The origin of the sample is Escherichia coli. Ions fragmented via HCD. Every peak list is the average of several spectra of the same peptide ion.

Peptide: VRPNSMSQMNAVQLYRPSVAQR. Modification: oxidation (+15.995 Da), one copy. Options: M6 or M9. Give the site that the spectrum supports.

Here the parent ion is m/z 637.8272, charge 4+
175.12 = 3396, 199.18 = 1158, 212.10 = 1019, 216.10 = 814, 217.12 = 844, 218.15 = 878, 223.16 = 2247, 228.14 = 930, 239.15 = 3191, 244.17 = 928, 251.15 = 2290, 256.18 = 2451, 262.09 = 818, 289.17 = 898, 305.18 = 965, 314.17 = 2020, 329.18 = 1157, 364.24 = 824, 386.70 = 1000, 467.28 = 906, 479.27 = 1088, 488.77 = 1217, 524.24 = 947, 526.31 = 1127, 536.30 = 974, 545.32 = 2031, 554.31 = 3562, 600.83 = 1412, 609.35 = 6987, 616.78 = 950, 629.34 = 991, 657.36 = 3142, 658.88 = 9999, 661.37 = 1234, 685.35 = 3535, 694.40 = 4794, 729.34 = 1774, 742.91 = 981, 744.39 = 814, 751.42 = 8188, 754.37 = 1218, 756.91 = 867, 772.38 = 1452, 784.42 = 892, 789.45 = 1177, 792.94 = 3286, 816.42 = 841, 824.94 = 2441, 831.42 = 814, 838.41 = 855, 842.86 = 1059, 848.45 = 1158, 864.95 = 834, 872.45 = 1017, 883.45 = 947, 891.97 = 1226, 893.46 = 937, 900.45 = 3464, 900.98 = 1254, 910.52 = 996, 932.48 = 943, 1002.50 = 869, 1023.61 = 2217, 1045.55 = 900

Agreement with b(6) at 685.35, b(7) at 772.38 and y(14)++ at 824.94 is found for M9 but not for M6. The site is M9, that is, VRPNSMSQM[+15.9949]NAVQLYRPSVAQR.

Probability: 0.99
Assignments:
658.88	y(11)++
751.42	y(13)++
609.35	y(10)++
694.40	y(12)++
554.31	b(5)
685.35	b(6)
175.12	y(1)
792.94	y(14)-CH4SO++
239.15	b(2)-NH3
657.36	a(6)
256.18	b(2)
824.94	y(14)++
545.32	y(9)++
772.38	b(7)
600.83	y(10)-NH3++
754.37	b(7)-H2O
488.77	y(8)++
526.31	a(5)
212.10	int(PN)
386.70	b(7)++
742.91	y(13)-NH3++
536.30	b(5)-H2O
616.78	b(11)++
524.24	b(9)++
932.48	y(16)++
228.14	int(VQ)
467.28	b(4)
816.42	y(14)-NH3++
262.09	int(M[+15.9949]N)
216.10	int(SQ)
744.39	a(7)